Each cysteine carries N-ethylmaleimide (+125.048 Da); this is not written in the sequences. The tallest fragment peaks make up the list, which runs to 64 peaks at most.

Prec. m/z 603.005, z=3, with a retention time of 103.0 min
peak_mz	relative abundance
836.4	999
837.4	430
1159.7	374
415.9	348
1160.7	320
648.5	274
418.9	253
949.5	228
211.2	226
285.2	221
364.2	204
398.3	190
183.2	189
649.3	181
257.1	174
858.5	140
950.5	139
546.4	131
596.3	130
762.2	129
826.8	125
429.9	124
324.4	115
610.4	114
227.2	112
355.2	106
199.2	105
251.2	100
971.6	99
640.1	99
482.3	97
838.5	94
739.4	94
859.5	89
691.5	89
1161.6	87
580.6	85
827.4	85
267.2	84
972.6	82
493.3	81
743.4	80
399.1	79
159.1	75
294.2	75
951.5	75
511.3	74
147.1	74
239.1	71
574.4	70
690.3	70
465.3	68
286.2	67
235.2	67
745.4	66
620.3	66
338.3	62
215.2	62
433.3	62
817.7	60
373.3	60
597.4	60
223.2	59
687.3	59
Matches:
  [Acetyl]-LELLHPIIPEQSTFK (0.80)
  other (0.20)
Observed mass: 1805.993 Da
Explained peaks:
147.1 y1
294.2 y2
482.3 y4
610.4 y5
739.4 y6
836.4 y7
418.9 y7^2
949.5 y8
1159.7 y10
580.6 y10^2
433.3 y11^3
762.2 y13^2
826.8 y14^2
285.2 b2
398.3 b3
511.3 b4
648.5 b5
745.4 b6
373.3 b6^2
858.5 b7
429.9 b7^2
971.6 b8
267.2 b2-H2O
493.3 b4-H2O
257.1 a2
837.4 y7+i
859.5 b7+i
950.5 y8+i
1160.7 y10+i

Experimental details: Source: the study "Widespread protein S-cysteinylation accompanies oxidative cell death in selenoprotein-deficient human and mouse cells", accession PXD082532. Organisms in this study: Homo sapiens and Mus musculus. Conditions of this sample: extract: in-gel tryptic digest. Proteolytic enzyme: trypsin. Which instrument and fragmentation? Orbitrap Fusion Lumos and HCD. Fragment m/z values are accurate only to about 0.5.